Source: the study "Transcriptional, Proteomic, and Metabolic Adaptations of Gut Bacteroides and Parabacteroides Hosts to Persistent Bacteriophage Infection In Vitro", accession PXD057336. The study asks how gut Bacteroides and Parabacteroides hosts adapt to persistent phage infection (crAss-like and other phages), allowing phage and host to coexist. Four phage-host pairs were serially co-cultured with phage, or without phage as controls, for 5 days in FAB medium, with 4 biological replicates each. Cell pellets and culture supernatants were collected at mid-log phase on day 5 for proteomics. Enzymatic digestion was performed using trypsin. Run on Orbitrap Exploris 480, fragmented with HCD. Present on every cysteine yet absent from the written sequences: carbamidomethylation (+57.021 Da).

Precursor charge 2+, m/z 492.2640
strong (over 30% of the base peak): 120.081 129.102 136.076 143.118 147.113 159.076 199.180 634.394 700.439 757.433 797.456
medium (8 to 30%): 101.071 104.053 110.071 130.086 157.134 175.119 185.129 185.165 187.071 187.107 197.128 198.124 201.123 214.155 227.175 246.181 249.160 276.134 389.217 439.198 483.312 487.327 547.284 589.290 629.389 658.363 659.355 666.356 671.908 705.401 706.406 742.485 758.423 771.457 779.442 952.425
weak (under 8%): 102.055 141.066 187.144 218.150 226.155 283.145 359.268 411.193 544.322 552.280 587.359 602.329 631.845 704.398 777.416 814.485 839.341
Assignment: DAYFQLVK 99%
Modified residues: none | Elemental formula: C47H70N10O13 | Error: +1.1 ppm | Explained intensity: 41% | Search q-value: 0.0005 | Neutral mass: 982.513 Da | Order not shown by the fragments: D1-A2
Peak labels:
136.076,immonium Y
159.076,a2
129.102,y1-H2O
120.081,immonium F
634.394,y5
147.113,y1
797.456,y6
187.071,b2
130.086,y1-NH3
487.327,y4
101.071,immonium Q
389.217,internal-FQL
439.198,internal-YFQ
246.181,y2
359.268,y3
552.280,internal-YFQL